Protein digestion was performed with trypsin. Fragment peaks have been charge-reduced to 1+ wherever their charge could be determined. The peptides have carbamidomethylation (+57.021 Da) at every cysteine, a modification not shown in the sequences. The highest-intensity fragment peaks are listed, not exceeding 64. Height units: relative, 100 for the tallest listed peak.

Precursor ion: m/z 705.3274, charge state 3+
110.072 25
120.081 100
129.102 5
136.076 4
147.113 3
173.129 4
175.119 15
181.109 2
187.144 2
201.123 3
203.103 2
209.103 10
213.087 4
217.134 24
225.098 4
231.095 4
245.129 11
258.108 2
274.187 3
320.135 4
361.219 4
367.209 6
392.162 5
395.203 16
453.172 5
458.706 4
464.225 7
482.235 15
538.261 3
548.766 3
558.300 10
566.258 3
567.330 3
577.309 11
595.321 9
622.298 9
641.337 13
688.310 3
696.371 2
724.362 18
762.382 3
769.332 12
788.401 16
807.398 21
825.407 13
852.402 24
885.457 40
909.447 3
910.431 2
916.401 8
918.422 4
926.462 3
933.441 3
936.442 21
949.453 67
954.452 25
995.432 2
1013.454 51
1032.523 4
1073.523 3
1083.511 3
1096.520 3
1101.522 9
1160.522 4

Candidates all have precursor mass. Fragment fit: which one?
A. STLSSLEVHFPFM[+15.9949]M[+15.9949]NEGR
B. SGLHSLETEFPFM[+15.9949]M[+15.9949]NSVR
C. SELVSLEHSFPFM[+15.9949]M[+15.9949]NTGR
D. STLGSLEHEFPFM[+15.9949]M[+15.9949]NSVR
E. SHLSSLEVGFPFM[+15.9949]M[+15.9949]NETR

(B)

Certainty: 99%
Explained peaks: 120.081 F immonium, 949.453 y8-CH4SO, 1013.454 y8, 954.452 b9, 110.072 H immonium, 852.402 y7-CH4SO, 217.134 internal-FP-CO, 936.442 b9-H2O, 807.398 b8-H2O, 724.362 b7, 395.203 b4, 175.119 y1, 482.235 b5, 825.407 b8, 769.332 y6, 577.309 b6-H2O, 245.129 internal-FP, 558.300 y5-CH4SO, 1101.522 b10, 622.298 y5, 595.321 b6, 916.401 y7, 464.225 b5-H2O, 367.209 a4, 392.162 internal-PFM[+15.9949], 231.095 internal-ET, 458.706 y7++, 361.219 y3, 225.098 internal-HS, 213.087 internal-ET-H2O, 1160.522 y9, 173.129 internal-SL-CO, 1083.511 b10-H2O, 926.462 a9, 274.187 y2, 1073.523 a10, 201.123 internal-SL, 567.330 a6, 1096.520 y9-CH4SO, 696.371 a7, 203.103 internal-ET-CO